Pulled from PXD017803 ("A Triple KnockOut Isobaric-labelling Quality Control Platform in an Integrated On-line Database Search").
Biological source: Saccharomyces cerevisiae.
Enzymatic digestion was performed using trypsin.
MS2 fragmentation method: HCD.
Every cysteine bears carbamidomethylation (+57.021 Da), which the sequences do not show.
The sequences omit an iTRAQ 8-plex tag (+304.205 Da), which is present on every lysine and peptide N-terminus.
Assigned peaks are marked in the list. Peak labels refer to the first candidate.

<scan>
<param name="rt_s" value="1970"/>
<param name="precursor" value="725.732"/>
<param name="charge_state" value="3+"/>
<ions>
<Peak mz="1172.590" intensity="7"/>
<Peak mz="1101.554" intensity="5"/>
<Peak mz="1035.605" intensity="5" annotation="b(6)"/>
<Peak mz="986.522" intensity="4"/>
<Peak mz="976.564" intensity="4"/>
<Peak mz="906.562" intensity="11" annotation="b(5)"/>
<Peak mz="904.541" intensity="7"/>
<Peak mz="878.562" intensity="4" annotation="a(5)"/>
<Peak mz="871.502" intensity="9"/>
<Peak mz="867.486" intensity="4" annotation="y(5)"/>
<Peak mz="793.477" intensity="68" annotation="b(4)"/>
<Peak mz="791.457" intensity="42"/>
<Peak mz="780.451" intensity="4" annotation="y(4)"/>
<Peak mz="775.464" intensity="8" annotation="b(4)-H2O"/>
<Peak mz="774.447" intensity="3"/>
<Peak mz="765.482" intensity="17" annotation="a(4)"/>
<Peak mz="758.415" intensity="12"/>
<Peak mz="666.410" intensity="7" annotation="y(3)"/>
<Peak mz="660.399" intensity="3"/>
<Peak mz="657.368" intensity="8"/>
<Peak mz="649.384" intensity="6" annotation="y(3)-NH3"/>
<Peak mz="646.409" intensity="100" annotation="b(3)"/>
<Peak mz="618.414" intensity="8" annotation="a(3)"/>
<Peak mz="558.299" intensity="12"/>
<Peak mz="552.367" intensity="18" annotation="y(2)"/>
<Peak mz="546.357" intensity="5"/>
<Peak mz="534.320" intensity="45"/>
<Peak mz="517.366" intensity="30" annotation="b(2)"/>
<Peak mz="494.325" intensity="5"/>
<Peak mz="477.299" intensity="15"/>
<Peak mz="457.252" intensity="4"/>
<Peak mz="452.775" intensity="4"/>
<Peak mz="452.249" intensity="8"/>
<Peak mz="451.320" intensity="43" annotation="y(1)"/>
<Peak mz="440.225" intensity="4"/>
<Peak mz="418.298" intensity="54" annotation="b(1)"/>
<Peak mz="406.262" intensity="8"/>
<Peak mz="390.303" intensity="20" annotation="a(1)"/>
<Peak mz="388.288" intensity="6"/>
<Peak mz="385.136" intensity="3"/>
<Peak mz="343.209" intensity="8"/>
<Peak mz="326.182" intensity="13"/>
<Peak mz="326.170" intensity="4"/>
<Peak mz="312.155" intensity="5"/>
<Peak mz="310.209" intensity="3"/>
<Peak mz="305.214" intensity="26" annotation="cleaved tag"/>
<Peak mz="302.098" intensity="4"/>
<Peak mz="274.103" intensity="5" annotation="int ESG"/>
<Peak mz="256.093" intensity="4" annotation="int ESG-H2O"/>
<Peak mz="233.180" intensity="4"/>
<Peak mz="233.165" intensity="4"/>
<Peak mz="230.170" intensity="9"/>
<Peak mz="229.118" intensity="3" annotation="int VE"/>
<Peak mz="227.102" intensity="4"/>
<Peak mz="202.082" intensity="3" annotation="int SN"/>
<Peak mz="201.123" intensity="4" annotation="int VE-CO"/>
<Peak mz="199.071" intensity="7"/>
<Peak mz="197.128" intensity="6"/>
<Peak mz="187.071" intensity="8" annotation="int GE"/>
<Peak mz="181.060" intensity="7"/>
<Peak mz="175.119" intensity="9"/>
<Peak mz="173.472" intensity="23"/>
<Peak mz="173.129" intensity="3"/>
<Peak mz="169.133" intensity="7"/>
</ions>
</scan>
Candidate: IVEFIESGESNNTK [99%]
Molecular formula: C81[13C]14H155N23[15N]2O32; Calculated monoisotopic mass: 2174.1680 Da; Backbone bonds with an ion: 11 of 13; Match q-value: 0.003; From protein: Flap endonuclease 1 (RAD27, P26793); Protein positions: 257-270; Measured neutral mass: 2174.174 Da; Stretches of unproven order: S7-E9